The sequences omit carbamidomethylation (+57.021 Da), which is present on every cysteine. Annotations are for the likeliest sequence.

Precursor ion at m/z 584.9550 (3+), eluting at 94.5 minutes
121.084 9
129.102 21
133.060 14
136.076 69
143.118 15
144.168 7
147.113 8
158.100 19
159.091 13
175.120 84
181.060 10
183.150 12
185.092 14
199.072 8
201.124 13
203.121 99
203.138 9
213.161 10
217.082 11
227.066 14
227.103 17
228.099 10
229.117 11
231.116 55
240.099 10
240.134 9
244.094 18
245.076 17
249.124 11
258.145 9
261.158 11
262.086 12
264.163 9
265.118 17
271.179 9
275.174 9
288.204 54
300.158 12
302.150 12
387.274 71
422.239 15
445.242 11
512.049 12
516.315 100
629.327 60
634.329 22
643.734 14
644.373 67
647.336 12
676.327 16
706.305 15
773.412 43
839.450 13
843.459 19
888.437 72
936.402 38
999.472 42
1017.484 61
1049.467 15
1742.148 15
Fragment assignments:
y4	516.315
a2	203.121
y1	175.120
y7	888.437
y3	387.274
y5	644.373
y8	1017.484
b2	231.116
y2	288.204
y6	773.412
y8-H2O	999.472
int ED	245.076
int ED-H2O	227.066
int EV-CO	201.124
int ED-CO	217.082
int EV	229.117
int TF	249.124
int VL	213.161
int LGS	258.145
y2-NH3	271.179
int LGS-H2O	240.134
Best hit: MVLGSTFEDEQEVIR (prob. 0.99)
Formula: C75H121N19O27S; Calculated mass: 1751.8400 Da; Matched intensity: 57%; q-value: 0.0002; Species: Mus musculus; Order not fixed by the main ion series: M1-V2, L3-F7

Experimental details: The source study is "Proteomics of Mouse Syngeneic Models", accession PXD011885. Sample from Mus musculus. Experimental condition: strain: 4T1; tumor type: breast cancer; extract: membrane-enriched fraction. Protease for the digest: trypsin. Instrument: Q Exactive (fragmentation by HCD).